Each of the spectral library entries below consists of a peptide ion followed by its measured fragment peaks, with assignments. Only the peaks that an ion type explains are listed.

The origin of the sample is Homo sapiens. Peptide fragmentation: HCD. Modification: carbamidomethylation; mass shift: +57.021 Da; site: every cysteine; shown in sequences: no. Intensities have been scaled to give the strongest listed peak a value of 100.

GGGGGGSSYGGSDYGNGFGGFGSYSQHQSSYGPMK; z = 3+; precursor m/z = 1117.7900
286.1164 16 b5
325.1268 42 b6-H2O
343.1364 27 b6
375.2090 35 y3
412.1558 62 b7-H2O
432.2269 100 y4
499.1898 34 b8-H2O
595.2922 36 y5
662.2554 37 b9-H2O
682.3318 31 y6
769.3563 68 y7
778.8386 32 y14(2+)
897.4211 50 y8
909.4003 86 y17(2+)
982.9473 27 y18(2+)
1011.4484 45 y19(2+)
1034.4808 69 y9
1096.9828 32 y21(2+)
1178.5173 56 y22(2+)
1249.5592 64 y11
1328.0630 33 y26-NH3(2+)
1336.5607 99 y26(2+)
1412.6333 34 y12
1556.6689 64 y14
1760.7858 17 y16
1817.7888 58 y17
Posterior probability: 0.99

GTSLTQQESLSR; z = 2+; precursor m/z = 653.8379
173.1296 12 internal SL-CO
175.1201 14 y1
201.1246 9 internal SL
228.0995 32 b3-H2O
230.1149 7 internal TQ
246.1096 7 b3
262.1528 17 y2
341.1841 14 b4-H2O
375.2368 8 y3
415.2153 10 y7-H2O(2+)
424.2196 8 y7(2+)
442.2340 8 b5-H2O
462.2703 25 y4
565.7988 16 y10-H2O(2+)
591.3135 31 y5
702.3530 7 y6-NH3
719.3734 53 y6
829.4182 7 y7-H2O
830.4055 14 y7-NH3
847.4323 46 y7
930.4623 7 y8-H2O
931.4556 9 y8-NH3
948.4811 100 y8
1061.5645 10 y9
1148.5892 11 y10
Posterior probability: 0.99

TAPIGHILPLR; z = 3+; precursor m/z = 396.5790
110.0714 13 immonium H
145.0969 100 a2
167.0925 11 internal GH-CO
173.0918 29 b2
175.1187 25 y1
183.1489 42 internal PI-CO
193.1319 7 y3(2+)
195.0874 25 internal GH
211.1438 10 internal PI
223.1548 5 internal HI-CO
251.1501 6 internal HI
268.1657 5 internal PIG
308.1712 23 internal IGH
339.2179 12 y9(3+)
368.2281 11 y3-NH3
374.7443 23 y6(2+)
385.2550 84 y3
403.2549 33 y7(2+)
405.2237 47 internal PIGH
421.2548 8 internal IGHI
459.7967 18 y8(2+)
498.3389 54 y4
508.3236 33 y9(2+)
518.3077 28 internal PIGHI
611.4230 58 y5
631.3898 5 internal PIGHIL
748.4821 11 y6
805.5021 60 y7
918.5875 11 y8
Posterior probability: 0.99

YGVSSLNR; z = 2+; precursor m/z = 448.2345
136.0753 60 immonium Y
159.1125 2 internal VS-CO
175.1185 6 y1
187.1072 3 internal VS
193.0966 8 a2
221.0914 34 b2
272.1346 4 y2-NH3
289.1609 4 y2
320.1573 3 b3
402.2444 6 y3
439.7215 3 parent-NH3(2+)
489.2762 23 y4
558.2975 3 y5-H2O
559.2834 3 y5-NH3
576.3083 100 y5
675.3758 28 y6
714.3881 3 y7-H2O
732.3970 63 y7
Posterior probability: 0.99

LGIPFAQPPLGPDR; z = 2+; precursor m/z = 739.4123
120.0810 2 immonium F
171.1130 2 b2
175.1191 4 y1
200.1028 2 internal AQ
217.1337 22 internal PF-CO
245.1286 20 internal PF
268.1649 2 internal GIP
316.1656 16 internal PFA
347.1707 2 internal FAQ
376.2091 6 y7(2+)
387.1986 2 y3
415.2334 2 internal GIPF
426.2122 2 y4-H2O
444.2233 28 y4
541.2772 2 internal PFAQP
557.3058 3 y5
577.2990 5 internal PPLGPD
589.3026 3 y11-NH3(2+)
597.8178 30 y11(2+)
654.3564 11 y6
699.4197 2 a7
727.4177 2 b7
733.3980 5 y7-H2O
734.3877 4 y7-NH3
751.4096 100 y7
861.4556 2 y8-H2O
862.4411 7 y8-NH3
879.4673 13 y8
950.5057 27 y9
1097.5743 10 y10
1194.6262 34 y11
Posterior probability: 0.99

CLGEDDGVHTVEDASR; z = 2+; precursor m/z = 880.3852
133.0439 33 a1
175.1197 33 y1
246.1279 90 a2
274.1223 32 b2
331.1426 18 b3
333.1891 48 y3
448.2174 19 y4
577.2632 31 y5
676.3312 20 y6
743.8243 19 y14(2+)
744.3235 21 y14(2+) M+1
777.3773 61 y7
871.3835 32 parent-H2O(2+)
871.8746 56 parent-NH3(2+)
914.4366 100 y8
1070.5237 39 y10
1300.5819 23 y12
1486.6444 42 y14
Posterior probability: 0.99